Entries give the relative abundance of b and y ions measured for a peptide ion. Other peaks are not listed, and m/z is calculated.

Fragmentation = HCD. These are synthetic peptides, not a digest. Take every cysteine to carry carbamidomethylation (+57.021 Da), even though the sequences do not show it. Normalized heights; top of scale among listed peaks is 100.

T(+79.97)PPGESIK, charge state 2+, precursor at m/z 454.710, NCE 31
```text
147.1128 , 11.0 y1
260.1969 , 2.0 y2
315.6765 , 6.0 y6^2+
347.2289 , 4.0 y3
364.2029 , 33.0 y7^2+
476.2715 , 2.0 y4
533.2930 , 12.0 y5
630.3457 , 100.0 y6
727.3985 , 25.0 y7
```

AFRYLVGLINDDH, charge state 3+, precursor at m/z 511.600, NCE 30
```text
156.0768 , 40.0 y1
271.1037 , 30.0 y2
307.1324 , 19.0 y5^2+
326.1843 , 5.0 b5^2+
363.6745 , 2.0 y6^2+
375.2139 , 8.0 b3
375.7185 , 2.0 b6^2+
386.1306 , 22.0 y3
404.2292 , 3.0 b7^2+
500.1736 , 100.0 y4
538.2772 , 9.0 b4
613.2576 , 90.0 y5
651.3613 , 62.0 b5
657.8437 , 3.0 y11^2+
726.3417 , 10.0 y6
750.4297 , 36.0 b6
783.3632 , 57.0 y7
807.4512 , 84.0 b7
882.4316 , 5.0 y8
920.5353 , 59.0 b8
```

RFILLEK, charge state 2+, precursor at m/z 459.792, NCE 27
```text
147.1128 , 60.9 y1
276.1554 , 26.1 y2
304.1768 , 17.4 b2
381.7416 , 8.7 y6^2+
389.2395 , 8.7 y3
417.2609 , 13.0 b3
502.3235 , 8.7 y4
530.3449 , 56.5 b4
615.4076 , 52.2 y5
643.4290 , 91.3 b5
772.4716 , 100.0 b6
```

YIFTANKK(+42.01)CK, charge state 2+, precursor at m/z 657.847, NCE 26
```text
147.1128 , 4.0 y1
277.1547 , 42.0 b2
307.1435 , 11.0 y2
395.7156 , 2.0 y6^2+
424.2231 , 4.0 b3
446.2395 , 8.0 y7^2+
519.7737 , 100.0 y8^2+
525.2708 , 2.0 b4
576.3157 , 24.0 y9^2+
719.3869 , 14.0 y5
790.4240 , 22.0 y6
891.4717 , 33.0 y7
1038.5400 , 75.0 y8
```

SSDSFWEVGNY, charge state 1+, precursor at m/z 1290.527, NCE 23
```text
452.2140 , 5.0 y4
524.1987 , 10.0 b5
581.2566 , 19.0 y5
710.2780 , 17.0 b6
767.3359 , 32.0 y6
839.3206 , 68.0 b7
914.4043 , 7.0 y7
938.3890 , 100.0 b8
995.4105 , 24.0 b9
1109.4534 , 28.0 b10
```

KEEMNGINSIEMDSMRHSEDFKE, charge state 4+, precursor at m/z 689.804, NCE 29
```text
148.0604 , 22.0 y1
258.1448 , 5.0 b2
276.1554 , 14.0 y2
316.6391 , 4.0 b5^2+
345.1498 , 10.0 b6^2+
387.1874 , 8.0 b3
401.6918 , 2.0 b7^2+
423.2238 , 28.0 y3
458.7133 , 3.0 b8^2+
502.2293 , 20.0 b9^2+
504.5466 , 3.0 y12^3+
518.2279 , 9.0 b4
538.2507 , 6.0 y4
547.5609 , 3.0 y13^3+
585.2555 , 2.0 y14^3+
614.2662 , 3.0 y15^3+
632.2708 , 6.0 b5
633.2826 , 16.0 y10^2+
690.7961 , 18.0 y11^2+
754.3254 , 6.0 y6
756.3163 , 40.0 y12^2+
778.6647 , 3.0 b20^3+
802.3763 , 32.0 b7
820.8376 , 100.0 y13^2+
877.3796 , 24.0 y14^2+
891.3843 , 5.0 y7
916.4193 , 15.0 b8
920.8956 , 31.0 y15^2+
977.9171 , 46.0 y16^2+
1003.4513 , 14.0 b9
1116.5354 , 4.0 b10
```

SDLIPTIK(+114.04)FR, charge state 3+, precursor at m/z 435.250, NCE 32
```text
175.1190 , 14.0 y1
203.0663 , 38.0 b2
282.6663 , 4.0 y3^2+
316.1503 , 76.0 b3
322.1874 , 41.0 y2
339.2083 , 4.0 y4^2+
429.2344 , 22.0 b4
438.2585 , 100.0 y6^2+
526.2871 , 2.0 b5
564.3253 , 97.0 y3
565.3162 , 24.0 b9^2+
677.4093 , 74.0 y4
778.4570 , 76.0 y5
875.5098 , 71.0 y6
```

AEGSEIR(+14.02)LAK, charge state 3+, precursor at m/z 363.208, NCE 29
```text
147.1128 , 49.0 y1
201.0870 , 36.0 b2
218.1499 , 18.0 y2
307.7210 , 18.0 y5^2+
331.2340 , 5.0 y3
372.2423 , 19.0 y6^2+
415.7584 , 42.0 y7^2+
444.2691 , 100.0 y8^2+
501.3507 , 32.0 y4
508.7904 , 14.0 y9^2+
614.4348 , 50.0 y5
743.4774 , 43.0 y6
830.5094 , 11.0 y7
870.4680 , 3.0 b8
887.5309 , 8.0 y8
```

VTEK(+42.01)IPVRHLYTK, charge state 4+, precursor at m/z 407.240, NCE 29
```text
147.1128 , 11.0 y1
201.1234 , 6.0 b2
248.1605 , 15.0 y2
338.5345 , 4.0 y8^3+
411.2238 , 8.0 y3
432.9311 , 3.0 y10^3+
458.7718 , 3.0 y7^2+
500.2715 , 3.0 b4
507.2982 , 100.0 y8^2+
509.6278 , 5.0 y12^3+
524.3079 , 3.0 y4
563.8402 , 25.0 y9^2+
648.8929 , 40.0 y10^2+
661.3668 , 2.0 y5
713.4142 , 15.0 y11^2+
817.4679 , 2.0 y6
1013.5891 , 14.0 y8
```

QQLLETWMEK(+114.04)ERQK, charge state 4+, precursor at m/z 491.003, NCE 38
```text
147.1128 , 51.0 y1
257.1244 , 35.0 b2
275.1714 , 5.0 y2
311.1700 , 7.0 y6^3+
370.2085 , 47.0 b3
401.7301 , 15.0 y5^2+
431.2725 , 28.0 y3
466.2514 , 39.0 y6^2+
483.2926 , 9.0 b4
531.7717 , 100.0 y7^2+
560.3151 , 39.0 y4
612.3351 , 8.0 b5
624.8113 , 32.0 y8^2+
675.3351 , 22.0 y9^2+
796.3985 , 7.0 y11^2+
802.4530 , 47.0 y5
931.4955 , 62.0 y6
1062.5360 , 38.0 y7
```

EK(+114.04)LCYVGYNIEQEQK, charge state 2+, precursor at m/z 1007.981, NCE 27
```text
147.1128 , 3.0 y1
275.1714 , 7.0 y2
372.1878 , 21.0 b2
404.2140 , 6.0 y3
485.2718 , 26.0 b3
532.2725 , 15.0 y4
645.3025 , 6.0 b4
661.3151 , 20.0 y5
774.3992 , 8.0 y6
806.3772 , 4.0 b12^2+
808.3658 , 8.0 b5
822.3903 , 2.0 y13^2+
888.4421 , 19.0 y7
907.4342 , 21.0 b6
943.4593 , 5.0 y14^2+
964.4557 , 4.0 b7
1051.5055 , 13.0 y8
1108.5270 , 100.0 y9
1127.5190 , 6.0 b8
1207.5953 , 37.0 y10
1241.5619 , 2.0 b9
1354.6460 , 4.0 b10
1370.6587 , 28.0 y11
1483.6886 , 3.0 b11
1530.6893 , 35.0 y12
1611.7472 , 2.0 b12
1643.7734 , 23.0 y13
```

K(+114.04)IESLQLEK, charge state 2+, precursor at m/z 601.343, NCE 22
```text
147.1128 , 11.0 y1
276.1554 , 10.0 y2
356.2292 , 38.0 b2
389.2395 , 10.0 y3
407.2269 , 1.0 b6^2+
463.7689 , 1.0 b7^2+
485.2718 , 19.0 b3
517.2980 , 8.0 y4
528.2902 , 1.0 b8^2+
572.3038 , 4.0 b4
630.3821 , 5.0 y5
685.3879 , 8.0 b5
717.4141 , 27.0 y6
813.4465 , 11.0 b6
846.4567 , 100.0 y7
926.5306 , 11.0 b7
959.5408 , 9.0 y8
1055.5731 , 18.0 b8
```

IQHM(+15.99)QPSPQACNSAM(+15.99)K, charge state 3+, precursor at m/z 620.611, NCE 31
```text
147.1128 , 8.0 y1
242.1499 , 9.0 b2
294.1482 , 10.0 y2
327.6550 , 12.0 b5^2+
363.6491 , 7.0 y6^2+
365.1853 , 7.0 y3
376.1814 , 10.0 b6^2+
379.2088 , 17.0 b3
419.6974 , 40.0 b7^2+
452.2173 , 6.0 y4
468.2238 , 8.0 b8^2+
511.7233 , 100.0 y9^2+
526.2442 , 16.0 b4
532.2531 , 8.0 b9^2+
566.2603 , 16.0 y5
567.7717 , 5.0 b10^2+
603.7657 , 6.0 y11^2+
654.3028 , 65.0 b5
726.2909 , 33.0 y6
741.3127 , 4.0 y13^2+
797.3281 , 61.0 y7
809.8422 , 4.0 y14^2+
838.3876 , 39.0 b7
925.3866 , 17.0 y8
1022.4394 , 88.0 y9
1109.4714 , 5.0 y10
```